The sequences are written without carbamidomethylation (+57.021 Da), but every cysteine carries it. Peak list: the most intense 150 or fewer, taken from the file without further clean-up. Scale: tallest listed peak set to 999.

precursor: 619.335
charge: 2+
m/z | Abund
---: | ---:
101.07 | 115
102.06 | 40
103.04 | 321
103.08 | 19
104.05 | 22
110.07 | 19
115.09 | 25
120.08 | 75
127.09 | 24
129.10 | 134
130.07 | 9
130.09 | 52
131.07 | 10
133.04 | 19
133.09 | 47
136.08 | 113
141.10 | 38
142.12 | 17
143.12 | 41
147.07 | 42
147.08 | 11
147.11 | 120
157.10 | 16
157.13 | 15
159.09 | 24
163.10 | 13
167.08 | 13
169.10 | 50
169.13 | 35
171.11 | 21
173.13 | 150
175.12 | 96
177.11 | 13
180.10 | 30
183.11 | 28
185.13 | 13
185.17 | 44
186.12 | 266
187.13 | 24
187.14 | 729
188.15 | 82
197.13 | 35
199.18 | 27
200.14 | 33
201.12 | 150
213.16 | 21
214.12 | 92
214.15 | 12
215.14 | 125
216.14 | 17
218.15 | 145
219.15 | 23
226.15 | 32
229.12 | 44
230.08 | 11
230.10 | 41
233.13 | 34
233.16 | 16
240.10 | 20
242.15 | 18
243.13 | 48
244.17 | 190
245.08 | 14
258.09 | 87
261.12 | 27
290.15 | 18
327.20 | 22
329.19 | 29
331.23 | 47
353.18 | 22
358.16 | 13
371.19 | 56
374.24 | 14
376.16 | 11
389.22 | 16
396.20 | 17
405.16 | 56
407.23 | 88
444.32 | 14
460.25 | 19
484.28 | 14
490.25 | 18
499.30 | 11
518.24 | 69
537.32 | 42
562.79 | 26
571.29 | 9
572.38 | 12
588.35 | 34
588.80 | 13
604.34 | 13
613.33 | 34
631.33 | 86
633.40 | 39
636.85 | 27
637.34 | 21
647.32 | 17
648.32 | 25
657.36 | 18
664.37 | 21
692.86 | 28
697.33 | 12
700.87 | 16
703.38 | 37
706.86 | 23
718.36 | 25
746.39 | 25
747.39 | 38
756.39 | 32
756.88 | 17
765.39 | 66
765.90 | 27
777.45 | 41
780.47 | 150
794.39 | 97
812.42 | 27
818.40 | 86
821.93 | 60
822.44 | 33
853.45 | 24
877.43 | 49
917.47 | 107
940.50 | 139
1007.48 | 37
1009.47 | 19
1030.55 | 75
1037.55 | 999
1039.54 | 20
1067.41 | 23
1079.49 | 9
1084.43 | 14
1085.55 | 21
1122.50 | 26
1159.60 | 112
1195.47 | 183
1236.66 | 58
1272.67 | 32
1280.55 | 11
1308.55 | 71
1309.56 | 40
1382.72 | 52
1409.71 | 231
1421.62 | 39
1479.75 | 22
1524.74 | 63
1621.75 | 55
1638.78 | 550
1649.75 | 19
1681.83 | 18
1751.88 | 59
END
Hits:
  ISPCFILYPK - 99%
Bonds covered: 9 of 9; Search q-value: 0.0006; Protein match: Zinc finger protein (Tb06.4F7.910, Q585W2); Position in protein: 545-554; Protein's organism: Trypanosoma brucei; Residues whose order the peaks leave open: none
Labelled peaks:
imm F: 120.08
y1-H2O+: 129.10
y1-NH3+: 130.09
imm C(cam): 133.04
imm Y: 136.08
y1+: 147.11
a2+: 173.13
b2-H2O+: 183.11
b2+: 201.12
y2-H2O+: 226.15
y2+: 244.17
int(FIL): 374.24
int(PCF): 405.16
y3+: 407.23
int(PCFI): 518.24
y9++: 562.79
int(PCFIL): 631.33
y5+: 633.40
b6+: 718.36
y6+: 780.47
int(PCFILY): 794.39
y7+: 940.50
y8+: 1037.55

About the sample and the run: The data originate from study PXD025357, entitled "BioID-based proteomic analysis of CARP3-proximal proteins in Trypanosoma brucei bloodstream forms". The sample was obtained from Trypanosoma brucei. Experimental condition: material: cells; time: bloodstream form. Peptides were produced with trypsin as the protease. Instrument used: Q Exactive. The peak lists were processed by MaxQuant, which moves fragments of known charge to their 1+ m/z.